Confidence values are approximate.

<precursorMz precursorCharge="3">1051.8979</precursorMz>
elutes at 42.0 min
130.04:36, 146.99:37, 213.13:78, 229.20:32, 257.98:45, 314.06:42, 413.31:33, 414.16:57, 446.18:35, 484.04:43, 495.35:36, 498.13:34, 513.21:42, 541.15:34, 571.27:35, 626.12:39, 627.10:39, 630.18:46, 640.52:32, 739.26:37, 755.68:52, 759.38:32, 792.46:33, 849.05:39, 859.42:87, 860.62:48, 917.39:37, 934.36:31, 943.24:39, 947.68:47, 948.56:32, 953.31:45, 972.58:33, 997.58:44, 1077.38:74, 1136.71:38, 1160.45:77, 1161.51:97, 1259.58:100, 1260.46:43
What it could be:
- VLVTGAAGTQDQLANAAQNAVSTITQLAEAVK | highly likely, 90%
Mods: none | Chemical formula: C134H229N39O48 | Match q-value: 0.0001 | Measured neutral mass: 3152.672 Da
Peak assignments:
146.99 y1+
213.13 b2+
413.31 b4+
446.18 y4+
541.15 b6+
630.18 y6+
755.68 b16++
859.42 y8+
947.68 b20++
972.58 y9+
997.58 b21++
1160.45 y11+
1259.58 y12+
1260.46 y12+ M+1

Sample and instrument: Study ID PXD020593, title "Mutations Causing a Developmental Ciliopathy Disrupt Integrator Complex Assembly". Species listed for the study: Drosophila melanogaster and Homo sapiens. Recorded for this sample: strain: S2. The digesting enzyme was trypsin. Instrument of acquisition: Orbitrap Fusion. MS2 resolution: low (0.5 m/z tolerance).